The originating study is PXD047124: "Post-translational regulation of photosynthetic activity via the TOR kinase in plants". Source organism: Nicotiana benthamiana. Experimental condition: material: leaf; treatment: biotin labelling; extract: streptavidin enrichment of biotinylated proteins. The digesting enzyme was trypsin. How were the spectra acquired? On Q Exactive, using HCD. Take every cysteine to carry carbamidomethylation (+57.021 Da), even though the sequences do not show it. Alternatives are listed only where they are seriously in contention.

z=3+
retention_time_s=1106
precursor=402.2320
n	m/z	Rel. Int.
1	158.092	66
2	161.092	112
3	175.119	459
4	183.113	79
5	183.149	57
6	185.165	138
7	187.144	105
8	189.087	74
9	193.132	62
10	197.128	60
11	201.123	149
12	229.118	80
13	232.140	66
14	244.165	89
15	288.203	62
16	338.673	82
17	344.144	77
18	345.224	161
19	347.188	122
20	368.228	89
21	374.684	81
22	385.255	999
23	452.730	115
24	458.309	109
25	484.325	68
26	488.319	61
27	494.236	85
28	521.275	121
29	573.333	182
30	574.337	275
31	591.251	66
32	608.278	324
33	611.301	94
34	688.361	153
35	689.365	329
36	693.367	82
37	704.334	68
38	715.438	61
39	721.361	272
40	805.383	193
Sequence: LNHENLVPLR, 99%
Modified residues: none | Mass error: +1.5 ppm | Cleavages seen: 6 of 9 | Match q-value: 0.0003 | Neutral mass: 1203.674 Da
Assignments:
| m/z | ion |
|---|---|
| 158.092 | y1-NH3+ |
| 175.119 | y1+ |
| 193.132 | y3++ |
| 197.128 | VP internal |
| 288.203 | y2+ |
| 368.228 | y3-NH3+ |
| 385.255 | y3+ |
| 484.325 | y4+ |
| 494.236 | b4+ |
| 591.251 | b5-NH3+ |
| 608.278 | b5+ |
| 693.367 | a6+ |
| 704.334 | b6-NH3+ |
| 721.361 | b6+ |